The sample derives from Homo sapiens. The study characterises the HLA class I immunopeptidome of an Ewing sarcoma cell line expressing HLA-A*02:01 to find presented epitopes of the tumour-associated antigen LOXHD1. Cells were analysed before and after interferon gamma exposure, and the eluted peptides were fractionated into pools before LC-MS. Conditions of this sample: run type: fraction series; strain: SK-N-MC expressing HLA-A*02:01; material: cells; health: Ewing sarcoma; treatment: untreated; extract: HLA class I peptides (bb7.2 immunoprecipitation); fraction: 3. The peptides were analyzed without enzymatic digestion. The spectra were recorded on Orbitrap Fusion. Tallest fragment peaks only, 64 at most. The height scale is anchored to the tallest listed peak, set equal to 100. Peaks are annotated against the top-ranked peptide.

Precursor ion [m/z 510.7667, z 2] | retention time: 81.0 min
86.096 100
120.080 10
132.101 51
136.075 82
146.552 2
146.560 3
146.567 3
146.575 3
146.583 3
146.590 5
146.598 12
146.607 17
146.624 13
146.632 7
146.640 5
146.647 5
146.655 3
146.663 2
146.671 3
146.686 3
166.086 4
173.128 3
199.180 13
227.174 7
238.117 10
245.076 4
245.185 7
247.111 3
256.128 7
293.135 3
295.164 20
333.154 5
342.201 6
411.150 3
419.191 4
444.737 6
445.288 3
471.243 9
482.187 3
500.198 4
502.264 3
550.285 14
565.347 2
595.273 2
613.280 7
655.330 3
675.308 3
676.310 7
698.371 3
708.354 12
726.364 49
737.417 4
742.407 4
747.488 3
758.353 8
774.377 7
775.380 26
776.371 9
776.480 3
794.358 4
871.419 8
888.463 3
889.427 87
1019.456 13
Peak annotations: imm L/I (86.10), y1 (132.10), imm Y (136.08), a2 (199.18), b2 (227.17), int. PSA-H2O (238.12), int. DE (245.08), int. PSA (256.13), y2 (295.16), b3 (342.20), int. PSAY (419.19), b4 (471.24), y5 (550.29), b6 (655.33), a7 (698.37), b7-H2O (708.35), b7 (726.36), y7 (794.36), b8-H2O (871.42), b8 (889.43)
Best candidate: LIDEPSAYL - confident, 99%
Formula: C47H73N9O16 | Monoisotopic mass: 1019.5175 Da | Matched intensity: 67% | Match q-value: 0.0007 | Protein match: ATP-binding cassette sub-family E member 1 (ABCE1, P61221) | Precursor neutral mass: 1019.519 Da | Order not fixed by the main ion series: P5-S6